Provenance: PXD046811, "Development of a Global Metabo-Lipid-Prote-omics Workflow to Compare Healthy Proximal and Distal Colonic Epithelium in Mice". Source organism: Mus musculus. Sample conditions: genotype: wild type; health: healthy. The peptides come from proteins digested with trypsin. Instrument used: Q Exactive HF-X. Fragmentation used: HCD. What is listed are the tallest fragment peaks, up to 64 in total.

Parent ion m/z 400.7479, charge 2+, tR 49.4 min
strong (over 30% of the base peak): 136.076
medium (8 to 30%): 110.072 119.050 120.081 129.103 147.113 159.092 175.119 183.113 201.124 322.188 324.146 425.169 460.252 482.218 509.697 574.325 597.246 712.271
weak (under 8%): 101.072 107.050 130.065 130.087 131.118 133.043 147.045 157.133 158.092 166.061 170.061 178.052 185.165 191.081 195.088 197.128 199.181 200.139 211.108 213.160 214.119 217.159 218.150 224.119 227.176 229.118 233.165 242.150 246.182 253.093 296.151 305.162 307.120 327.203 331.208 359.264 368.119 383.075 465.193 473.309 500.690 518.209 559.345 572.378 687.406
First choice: EVVNIVK
Confidence in the match: 0.80
Observed mass: 799.481 Da
Fragment ions:
- y1-H2O, 129.103
- a2, 201.124
- y1, 147.113
- y5, 572.378
- y4, 473.309
- y1-NH3, 130.087
- y2, 246.182
- b2, 229.118
- b2-H2O, 211.108
- y3, 359.264